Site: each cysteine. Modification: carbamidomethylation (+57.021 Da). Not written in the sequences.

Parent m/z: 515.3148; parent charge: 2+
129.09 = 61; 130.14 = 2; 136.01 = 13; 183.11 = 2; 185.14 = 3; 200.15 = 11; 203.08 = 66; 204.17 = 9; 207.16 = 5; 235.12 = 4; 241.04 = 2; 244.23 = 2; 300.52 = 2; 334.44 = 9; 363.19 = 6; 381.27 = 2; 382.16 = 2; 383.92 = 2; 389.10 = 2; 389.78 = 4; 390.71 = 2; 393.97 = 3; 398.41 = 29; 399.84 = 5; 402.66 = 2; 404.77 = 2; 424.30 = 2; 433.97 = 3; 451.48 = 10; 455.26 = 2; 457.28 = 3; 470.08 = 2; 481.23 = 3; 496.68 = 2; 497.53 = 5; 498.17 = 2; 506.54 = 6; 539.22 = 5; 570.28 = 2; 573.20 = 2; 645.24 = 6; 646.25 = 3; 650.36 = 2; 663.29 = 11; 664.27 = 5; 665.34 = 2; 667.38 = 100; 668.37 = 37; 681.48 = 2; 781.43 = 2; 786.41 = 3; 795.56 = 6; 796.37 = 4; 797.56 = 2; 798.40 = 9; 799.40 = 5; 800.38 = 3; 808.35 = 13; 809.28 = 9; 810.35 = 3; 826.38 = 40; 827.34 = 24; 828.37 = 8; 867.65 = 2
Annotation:
mz,ion
129.09,y1-H2O
207.16,a2
235.12,b2
244.23,y2
334.44,y6++
363.19,b3
398.41,y7++
457.28,y4
667.38,y6
668.37,y6 iso1
786.41,b7
795.56,y7
Best hit: YAKPIGRPK
Match confidence: 99%
Competing matches: none in contention
Mods: none; Matched intensity: 44%; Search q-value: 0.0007; Source protein: Histone acetyltransferase KAT6B (Kat6b, Q8BRB7); Location: 339-347; Organism: Mus musculus

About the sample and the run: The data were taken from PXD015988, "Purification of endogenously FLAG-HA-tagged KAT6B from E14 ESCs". The sample was taken from Mus musculus. Conditions of this sample: strain: E14 embryonic stem cells; material: nuclear extract; genotype: endogenous N-terminal FLAG-HA-tagged Kat6b; treatment: FLAG affinity purification, bait KAT6B; extract: anti-FLAG pull-down eluate, in-gel trypsin digest. enzyme=trypsin. The measurements used Orbitrap Fusion Lumos as the mass spectrometer and HCD for fragmentation. Fragment tolerance: 0.5 m/z.